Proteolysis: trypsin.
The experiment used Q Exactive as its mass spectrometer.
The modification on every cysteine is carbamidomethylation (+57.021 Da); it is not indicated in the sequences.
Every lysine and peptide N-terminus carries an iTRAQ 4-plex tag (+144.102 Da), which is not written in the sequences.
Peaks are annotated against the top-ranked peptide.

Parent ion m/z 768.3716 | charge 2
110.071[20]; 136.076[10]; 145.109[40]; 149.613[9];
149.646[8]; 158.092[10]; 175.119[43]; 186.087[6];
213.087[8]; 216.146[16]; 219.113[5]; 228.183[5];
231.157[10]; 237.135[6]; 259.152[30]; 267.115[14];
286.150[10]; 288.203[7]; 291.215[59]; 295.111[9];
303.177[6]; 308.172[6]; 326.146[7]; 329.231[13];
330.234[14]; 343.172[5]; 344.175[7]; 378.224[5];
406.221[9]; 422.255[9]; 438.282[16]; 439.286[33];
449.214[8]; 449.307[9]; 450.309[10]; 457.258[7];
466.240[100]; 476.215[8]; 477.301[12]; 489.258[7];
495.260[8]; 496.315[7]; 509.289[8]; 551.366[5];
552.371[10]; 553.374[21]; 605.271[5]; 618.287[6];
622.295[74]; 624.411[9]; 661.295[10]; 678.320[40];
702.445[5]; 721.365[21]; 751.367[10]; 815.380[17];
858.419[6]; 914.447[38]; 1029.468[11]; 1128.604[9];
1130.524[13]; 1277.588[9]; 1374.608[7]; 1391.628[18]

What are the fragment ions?
175.119 (y1); 303.177 (y3); 466.240 (y4); 678.320 (y6); 815.380 (y7); 914.447 (y8); 1029.468 (y9); 1130.524 (y10); 1277.588 (y11); 259.152 (b1); 406.221 (b2); 622.295 (b4); 721.365 (b5); 858.419 (b6); 158.092 (y1-17); 286.150 (y3-17); 449.214 (y4-17); 661.295 (y6-17); 489.258 (b3-18); 605.271 (b4-17); 231.157 (a1); 378.224 (a2); 213.087 (int. PD); 237.135 (int. VH); 110.071 (imm(H)); 136.076 (imm(Y)); 145.109 (tag ion)

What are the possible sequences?
NFTDVHPDYGAR, probability 99%

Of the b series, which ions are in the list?
b1, b2, b4, b5 and b6.

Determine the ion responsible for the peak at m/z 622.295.
Ion: b4. m/z: 622.295. Corresponds to the first 4 residues (NFTD), charge 1+.

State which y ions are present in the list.
y1, y3, y4, y6, y7, y8, y9, y10 and y11.

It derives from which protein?
Catalase (Cat, P24270), residues 481 to 492.